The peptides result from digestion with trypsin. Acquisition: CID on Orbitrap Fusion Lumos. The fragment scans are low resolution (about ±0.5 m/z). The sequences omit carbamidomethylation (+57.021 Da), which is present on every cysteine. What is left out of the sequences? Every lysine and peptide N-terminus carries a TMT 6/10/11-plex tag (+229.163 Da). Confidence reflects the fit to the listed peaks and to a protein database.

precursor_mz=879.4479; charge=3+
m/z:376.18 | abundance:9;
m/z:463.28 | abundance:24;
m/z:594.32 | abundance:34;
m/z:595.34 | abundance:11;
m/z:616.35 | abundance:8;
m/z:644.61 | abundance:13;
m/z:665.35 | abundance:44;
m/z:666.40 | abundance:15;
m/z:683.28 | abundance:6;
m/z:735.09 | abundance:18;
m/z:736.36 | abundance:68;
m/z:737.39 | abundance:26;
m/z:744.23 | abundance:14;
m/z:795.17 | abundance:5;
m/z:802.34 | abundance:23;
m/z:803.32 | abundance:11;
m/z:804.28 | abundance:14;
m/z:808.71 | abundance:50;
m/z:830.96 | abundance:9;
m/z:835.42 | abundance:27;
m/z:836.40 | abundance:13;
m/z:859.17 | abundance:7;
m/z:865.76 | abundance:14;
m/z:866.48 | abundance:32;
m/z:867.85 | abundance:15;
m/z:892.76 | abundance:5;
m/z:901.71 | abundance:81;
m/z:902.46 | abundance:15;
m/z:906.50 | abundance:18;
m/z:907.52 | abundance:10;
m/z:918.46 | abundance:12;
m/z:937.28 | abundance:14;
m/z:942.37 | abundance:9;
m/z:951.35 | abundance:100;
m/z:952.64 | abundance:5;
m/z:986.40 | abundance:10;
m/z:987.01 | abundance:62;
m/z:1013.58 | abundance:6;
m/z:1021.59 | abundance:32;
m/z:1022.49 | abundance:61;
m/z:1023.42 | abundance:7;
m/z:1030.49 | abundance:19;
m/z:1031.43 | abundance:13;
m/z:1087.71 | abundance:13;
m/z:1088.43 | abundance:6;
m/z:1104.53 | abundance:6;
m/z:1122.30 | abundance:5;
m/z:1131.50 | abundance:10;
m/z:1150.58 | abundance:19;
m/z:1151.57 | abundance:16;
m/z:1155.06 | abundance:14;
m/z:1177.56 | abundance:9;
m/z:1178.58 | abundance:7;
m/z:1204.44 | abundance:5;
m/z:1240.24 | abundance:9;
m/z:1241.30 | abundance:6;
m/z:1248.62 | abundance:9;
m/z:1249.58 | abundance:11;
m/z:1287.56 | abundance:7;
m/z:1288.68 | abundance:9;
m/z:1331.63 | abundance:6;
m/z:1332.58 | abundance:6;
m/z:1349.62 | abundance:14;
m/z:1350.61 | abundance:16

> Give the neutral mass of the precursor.
That works out to 2635.322 Da: (m/z − 1.00728) × 3.

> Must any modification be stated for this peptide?
No.

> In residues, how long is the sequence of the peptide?
21 residues in total.

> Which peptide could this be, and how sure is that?
* VTGEADVEFATHEDAVAAMSK (confident, 98%)

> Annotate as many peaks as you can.
| m/z | ion |
|---|---|
| 376.18 | y1 |
| 463.28 | y2 |
| 594.32 | y3 |
| 595.34 | y3 iso1 |
| 616.35 | b4 |
| 665.35 | y4 |
| 666.40 | y4 iso1 |
| 735.09 | b12-H2O 2+ |
| 736.36 | y5 |
| 737.39 | y5 iso1 |
| 744.23 | b12 2+ |
| 802.34 | b6 |
| 803.32 | b6 iso1 |
| 804.28 | y13 2+ |
| 808.71 | b13 2+ |
| 835.42 | y6 |
| 836.40 | y6 iso1 |
| 865.76 | b14 2+ |
| 901.71 | b15 2+ |
| 906.50 | y7 |
| 907.52 | y7 iso1 |
| 918.46 | y15 2+ |
| 951.35 | b16 2+ |
| 986.40 | b17 2+ |
| 1021.59 | y8 |
| 1022.49 | b18 2+ |
| 1030.49 | b8 |
| 1031.43 | b8 iso1 |
| 1087.71 | b19 2+ |
| 1104.53 | y19 2+ |
| 1131.50 | b20 2+ |
| 1150.58 | y9 |
| 1151.57 | y9 iso1 |
| 1177.56 | b9 |
| 1178.58 | b9 iso1 |
| 1248.62 | b10 |
| 1287.56 | y10 |
| 1331.63 | b11-H2O |
| 1349.62 | b11 |

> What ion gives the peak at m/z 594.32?
m/z 594.32 is y3: the last 3 residues (MSK), charge 1+.

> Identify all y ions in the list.
y1, y2, y3, y4, y5, y6, y7, y8, y9, y10, y13, y15 and y19.

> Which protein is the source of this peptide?
Heterogeneous nuclear ribonucleoprotein H (HNRNPH1, P31943), residues 327 to 347.

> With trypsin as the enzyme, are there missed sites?
None present.